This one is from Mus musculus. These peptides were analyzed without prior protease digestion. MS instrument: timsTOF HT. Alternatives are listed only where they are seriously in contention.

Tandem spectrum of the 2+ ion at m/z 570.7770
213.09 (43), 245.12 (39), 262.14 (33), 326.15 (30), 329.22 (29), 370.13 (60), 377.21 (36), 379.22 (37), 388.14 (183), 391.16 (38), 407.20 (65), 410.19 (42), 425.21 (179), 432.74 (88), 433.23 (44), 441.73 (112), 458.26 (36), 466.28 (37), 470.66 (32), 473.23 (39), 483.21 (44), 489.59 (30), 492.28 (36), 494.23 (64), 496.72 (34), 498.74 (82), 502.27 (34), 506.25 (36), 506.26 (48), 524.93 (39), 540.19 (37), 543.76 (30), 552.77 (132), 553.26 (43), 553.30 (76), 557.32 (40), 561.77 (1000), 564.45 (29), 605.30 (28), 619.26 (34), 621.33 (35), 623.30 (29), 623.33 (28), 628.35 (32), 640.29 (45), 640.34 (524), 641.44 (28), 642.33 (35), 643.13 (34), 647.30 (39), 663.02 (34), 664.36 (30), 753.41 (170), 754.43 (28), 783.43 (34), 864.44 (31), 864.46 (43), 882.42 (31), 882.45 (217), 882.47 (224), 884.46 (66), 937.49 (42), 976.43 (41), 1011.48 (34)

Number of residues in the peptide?
It has 9 residues.

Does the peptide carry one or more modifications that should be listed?
Negative.

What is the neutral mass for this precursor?
1139.539 Da, calculated as (m/z − 1.00728) × 2.

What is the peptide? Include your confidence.
* EEEISKYDK [99%]

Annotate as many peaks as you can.
y2+ = 262.14, y3+ = 425.21, y4+ = 553.30, y5+ = 640.34, y6+ = 753.41, y6++ = 377.21, y7+ = 882.45, y7++ = 441.73, y8++ = 506.25, b3+ = 388.14, y2-NH3+ = 245.12, y3-H2O+ = 407.20, y5-NH3+ = 623.30, y7-H2O+ = 864.44, b3-H2O+ = 370.13, b4-H2O+ = 483.21, b8-H2O+ = 976.43, precursor-H2O++ = 561.77, internal ISK = 329.22, internal EISK = 458.26